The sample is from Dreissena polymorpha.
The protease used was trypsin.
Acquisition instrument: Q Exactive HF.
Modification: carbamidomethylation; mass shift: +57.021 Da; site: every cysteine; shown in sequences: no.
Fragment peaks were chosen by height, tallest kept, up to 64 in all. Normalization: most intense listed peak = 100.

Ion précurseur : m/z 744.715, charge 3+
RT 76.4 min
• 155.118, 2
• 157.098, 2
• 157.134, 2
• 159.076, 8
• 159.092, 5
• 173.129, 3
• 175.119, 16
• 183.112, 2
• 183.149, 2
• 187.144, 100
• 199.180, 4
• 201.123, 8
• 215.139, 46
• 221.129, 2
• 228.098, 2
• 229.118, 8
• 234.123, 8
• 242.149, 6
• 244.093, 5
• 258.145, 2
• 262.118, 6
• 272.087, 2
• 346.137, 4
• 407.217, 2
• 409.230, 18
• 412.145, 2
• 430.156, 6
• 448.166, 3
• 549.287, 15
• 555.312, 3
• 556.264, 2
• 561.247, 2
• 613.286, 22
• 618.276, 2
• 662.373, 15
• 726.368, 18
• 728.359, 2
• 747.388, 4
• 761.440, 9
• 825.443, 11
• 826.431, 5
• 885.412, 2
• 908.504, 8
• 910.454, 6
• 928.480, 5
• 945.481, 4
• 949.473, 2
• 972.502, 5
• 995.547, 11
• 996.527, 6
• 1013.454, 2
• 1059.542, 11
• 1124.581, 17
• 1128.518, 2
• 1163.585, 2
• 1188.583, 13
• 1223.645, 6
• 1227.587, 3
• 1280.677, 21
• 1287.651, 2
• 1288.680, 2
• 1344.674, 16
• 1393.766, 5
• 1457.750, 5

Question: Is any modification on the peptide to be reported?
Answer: Yes, it carries oxidation on M18.

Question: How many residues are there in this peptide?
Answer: It contains 21 residues.

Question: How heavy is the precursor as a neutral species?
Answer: The neutral mass is 2231.123 Da, from (m/z − 1.00728) × 3.

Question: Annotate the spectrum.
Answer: 175.119 = y(1) +R, 409.230 = y(3) +PH, 556.264 = y(4) +M[Oxidation], 613.286 = y(5) +G, 726.368 = y(6) +I, 825.443 = y(7) +V, 972.502 = y(8) +F, 1059.542 = y(9) +S, 1188.583 = y(10) +E, 1287.651 = y(11) +V, 1344.674 = y(12) +G, 1457.750 = y(13) +L, 215.139 = b(2) +TL, 945.481 = b(10), 549.287 = y(5)-64, 662.373 = y(6)-64, 761.440 = y(7)-64, 908.504 = y(8)-64, 995.547 = y(9)-64, 1124.581 = y(10)-64, 1223.645 = y(11)-64, 1280.677 = y(12)-64, 1393.766 = y(13)-64, 187.144 = a(2), 157.098 = GV internal, 159.076 = SA internal, 201.123 = ID-28 internal, 229.118 = ID internal, 242.149 = ALG internal

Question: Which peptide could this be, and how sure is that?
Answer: TLIDSSSALGVESFVIGM[Oxidation]PHR [99%]

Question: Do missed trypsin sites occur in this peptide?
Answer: There are none.

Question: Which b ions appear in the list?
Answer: b2 and b10.

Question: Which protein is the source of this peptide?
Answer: oxoglutarate dehydrogenase (succinyl-transferring) (DPMN_024570, A0A9D4LPE3), residues 149 to 169.

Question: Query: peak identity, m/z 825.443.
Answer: It is y(7) at m/z 825.443: the last 7 residues (VIGMPHR), charge 1+.